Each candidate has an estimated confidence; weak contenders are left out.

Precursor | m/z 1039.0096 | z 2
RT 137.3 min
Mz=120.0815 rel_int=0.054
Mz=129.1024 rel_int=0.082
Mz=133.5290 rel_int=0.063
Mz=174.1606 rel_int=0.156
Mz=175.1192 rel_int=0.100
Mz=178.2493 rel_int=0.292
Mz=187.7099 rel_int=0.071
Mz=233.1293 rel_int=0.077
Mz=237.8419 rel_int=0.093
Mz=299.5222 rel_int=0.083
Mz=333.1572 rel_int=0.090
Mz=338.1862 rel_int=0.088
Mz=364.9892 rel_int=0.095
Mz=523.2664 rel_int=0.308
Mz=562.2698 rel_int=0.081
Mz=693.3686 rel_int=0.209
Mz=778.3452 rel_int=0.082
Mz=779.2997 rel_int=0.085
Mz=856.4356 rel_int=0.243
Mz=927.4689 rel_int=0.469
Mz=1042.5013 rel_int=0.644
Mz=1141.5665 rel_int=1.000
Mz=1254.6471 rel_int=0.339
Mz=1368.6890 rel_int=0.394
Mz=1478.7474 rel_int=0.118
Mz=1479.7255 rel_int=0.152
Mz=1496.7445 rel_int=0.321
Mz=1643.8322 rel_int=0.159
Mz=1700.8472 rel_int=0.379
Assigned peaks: 175.12 [y1+] | 338.19 [y2+] | 523.27 [y4+] | 693.37 [y6+] | 856.44 [y7+] | 927.47 [y8+] | 1042.50 [y9+] | 1141.57 [y10+] | 1254.65 [y11+] | 1368.69 [y12+] | 1496.74 [y13+] | 1643.83 [y14+] | 1700.85 [y15+] | 1478.75 [y13-H2O+] | 1479.73 [y13-NH3+] | 333.16 [internal QGF] | 120.08 [imm(F)]
Suggested sequence: FTQGFQNIVDAYGIANYR
Estimated confidence: almost certain
Alternative assignments: nothing close
Formula: C95H137N25O28 | Theoretical neutral mass: 2076.0065 Da | Matched intensity: 80% | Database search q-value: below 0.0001 | Source protein: V-type proton ATPase 116 kDa subunit a 3 (vha-6, G5EGP4) | Protein positions: 381-398 | Organism: Caenorhabditis elegans | Order not shown by the fragments: F1-Q3, G13-I14, A15-N16

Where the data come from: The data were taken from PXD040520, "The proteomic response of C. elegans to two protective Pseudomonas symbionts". The sample is from Caenorhabditis elegans. Experimental condition: material: whole body; genotype: wild type; treatment: Escherichia coli OP50 (control); time: 12 h post L4 (young adult); medium: peptone-free medium plates. The digestion used trypsin. Fragment spectra were generated by HCD and measured on Orbitrap Fusion Lumos.